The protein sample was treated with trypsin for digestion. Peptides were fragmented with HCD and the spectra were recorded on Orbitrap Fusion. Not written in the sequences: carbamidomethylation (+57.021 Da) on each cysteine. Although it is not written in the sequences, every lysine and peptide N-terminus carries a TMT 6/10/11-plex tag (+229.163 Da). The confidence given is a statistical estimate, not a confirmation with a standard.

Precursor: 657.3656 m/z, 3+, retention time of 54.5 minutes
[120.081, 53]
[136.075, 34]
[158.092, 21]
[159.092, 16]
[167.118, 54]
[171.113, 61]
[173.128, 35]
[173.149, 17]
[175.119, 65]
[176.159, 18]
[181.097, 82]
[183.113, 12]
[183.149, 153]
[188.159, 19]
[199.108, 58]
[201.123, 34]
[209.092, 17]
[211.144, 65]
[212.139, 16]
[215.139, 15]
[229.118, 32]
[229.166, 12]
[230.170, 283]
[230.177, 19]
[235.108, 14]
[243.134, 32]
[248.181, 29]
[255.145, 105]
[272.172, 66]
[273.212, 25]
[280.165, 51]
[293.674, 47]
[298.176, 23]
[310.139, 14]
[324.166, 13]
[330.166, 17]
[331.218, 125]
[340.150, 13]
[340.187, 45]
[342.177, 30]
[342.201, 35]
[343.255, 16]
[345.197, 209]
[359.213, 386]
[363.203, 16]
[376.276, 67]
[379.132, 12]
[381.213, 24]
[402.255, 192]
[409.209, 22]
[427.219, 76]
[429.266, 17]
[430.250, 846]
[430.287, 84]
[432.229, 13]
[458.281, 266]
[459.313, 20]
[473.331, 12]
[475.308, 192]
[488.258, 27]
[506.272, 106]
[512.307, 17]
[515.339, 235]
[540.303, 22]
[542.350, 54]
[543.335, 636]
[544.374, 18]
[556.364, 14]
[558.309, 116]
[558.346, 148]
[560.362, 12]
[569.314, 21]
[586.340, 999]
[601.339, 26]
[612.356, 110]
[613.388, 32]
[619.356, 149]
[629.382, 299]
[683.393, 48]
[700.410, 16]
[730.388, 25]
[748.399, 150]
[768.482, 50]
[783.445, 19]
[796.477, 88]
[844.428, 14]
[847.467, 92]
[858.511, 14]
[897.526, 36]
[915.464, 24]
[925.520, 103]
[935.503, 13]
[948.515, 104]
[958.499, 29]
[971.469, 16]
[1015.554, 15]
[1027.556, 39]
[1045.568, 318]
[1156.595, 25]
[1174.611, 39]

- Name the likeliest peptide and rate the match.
  DLQPLEPTVELFSPR (0.99)

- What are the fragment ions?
  120.081 -> immonium F, 158.092 -> y1-NH3, 175.119 -> y1, 230.170 -> tag ion, 255.145 -> y2-NH3, 272.172 -> y2, 280.165 -> int. PTV-H2O, 298.176 -> int. PTV, 330.166 -> int. TVE, 340.187 -> int. PLE, 342.177 -> y3-NH3, 342.201 -> int. VEL, 345.197 -> b1, 427.219 -> int. EPTV, 430.287 -> a2, 458.281 -> b2, 488.258 -> y4-H2O, 506.272 -> y4, 540.303 -> int. PTVEL, 558.346 -> a3, 569.314 -> b3-NH3, 586.340 -> b3, 619.356 -> y5, 683.393 -> b4, 730.388 -> y6-H2O, 748.399 -> y6, 768.482 -> a5, 796.477 -> b5, 847.467 -> y7, 897.526 -> a6, 925.520 -> b6, 948.515 -> y8, 1027.556 -> y9-H2O, 1045.568 -> y9, 1156.595 -> y10-H2O, 1174.611 -> y10

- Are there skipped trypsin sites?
  Missed cleavages: none.

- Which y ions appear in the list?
  y1, y2, y4, y5, y6, y7, y8, y9 and y10.

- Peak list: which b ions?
  b1, b2, b3, b4, b5 and b6.